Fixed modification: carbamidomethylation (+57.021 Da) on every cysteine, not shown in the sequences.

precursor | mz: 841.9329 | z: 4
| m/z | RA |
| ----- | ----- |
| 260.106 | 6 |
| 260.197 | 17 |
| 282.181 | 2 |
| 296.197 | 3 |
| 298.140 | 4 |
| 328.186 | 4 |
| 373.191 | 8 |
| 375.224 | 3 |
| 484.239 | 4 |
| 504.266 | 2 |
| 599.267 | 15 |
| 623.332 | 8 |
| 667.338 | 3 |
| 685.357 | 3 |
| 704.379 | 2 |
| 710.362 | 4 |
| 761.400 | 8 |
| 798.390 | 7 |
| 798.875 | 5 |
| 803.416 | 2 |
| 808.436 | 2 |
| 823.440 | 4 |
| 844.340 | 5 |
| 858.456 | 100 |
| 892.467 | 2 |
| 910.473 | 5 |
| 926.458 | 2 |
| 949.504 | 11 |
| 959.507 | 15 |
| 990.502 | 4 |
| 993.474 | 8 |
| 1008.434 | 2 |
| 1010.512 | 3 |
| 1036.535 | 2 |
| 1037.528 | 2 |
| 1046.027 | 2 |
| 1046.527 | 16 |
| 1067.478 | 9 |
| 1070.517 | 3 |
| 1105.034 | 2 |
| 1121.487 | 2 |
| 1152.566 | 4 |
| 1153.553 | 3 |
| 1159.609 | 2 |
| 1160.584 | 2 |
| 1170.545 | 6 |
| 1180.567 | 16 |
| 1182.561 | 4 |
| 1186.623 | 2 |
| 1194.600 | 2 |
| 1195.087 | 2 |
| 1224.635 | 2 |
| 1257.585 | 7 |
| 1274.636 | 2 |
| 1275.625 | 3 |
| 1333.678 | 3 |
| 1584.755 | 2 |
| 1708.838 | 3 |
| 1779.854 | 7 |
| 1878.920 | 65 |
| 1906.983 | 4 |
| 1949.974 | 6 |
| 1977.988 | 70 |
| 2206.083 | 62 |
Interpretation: VCIIHSLSMESPGRDPVVIDLSTPGSLEDLK - 0.99
Calculated monoisotopic mass: 3363.7054 Da
Precursor error: -0.9 ppm
Bond coverage: 21 of 30
Order taken from the database: V1-C2, I4-H5, M9-E10, P12-P16, S26-L27, L30-K31
Ion assignments: 260.106 -> b2 | 260.197 -> y2 | 296.197 -> int(PVV) | 328.186 -> int(VID) | 373.191 -> b3 | 375.224 -> y3 | 484.239 -> int(PGSLE) | 504.266 -> y4 | 599.267 -> int(PGSLED) | 623.332 -> b5 | 685.357 -> y13-H2O++ | 704.379 -> y6 | 710.362 -> b6 | 761.400 -> y7 | 823.440 -> b7 | 858.456 -> y8 | 892.467 -> b8-H2O | 910.473 -> b8 | 959.507 -> y9 | 1037.528 -> b19-NH3++ | 1046.027 -> b19++ | 1046.527 -> y10 | 1152.566 -> b10-H2O | 1159.609 -> y11 | 1170.545 -> b10 | 1194.600 -> b22-H2O++ | 1195.087 -> b22-NH3++ | 1257.585 -> b11 | 1274.636 -> y12 | 1779.854 -> b16 | 1878.920 -> b17 | 1949.974 -> a18 | 1977.988 -> b18 | 2206.083 -> b20

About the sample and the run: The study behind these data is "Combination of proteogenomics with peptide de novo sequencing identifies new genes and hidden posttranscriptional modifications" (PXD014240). Sample species: Sordaria macrospora. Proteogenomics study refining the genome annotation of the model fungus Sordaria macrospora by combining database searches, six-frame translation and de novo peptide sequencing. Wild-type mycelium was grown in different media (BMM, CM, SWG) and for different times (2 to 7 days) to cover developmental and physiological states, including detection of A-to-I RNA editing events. Conditions of this sample: strain: R19027 (wild type); genotype: wild type; genome: PRJNA391581; material: mycelium; time: 7 days; medium: BMM liquid medium; method: trypsin digestion, pH 8. Proteins were cut into peptides with trypsin.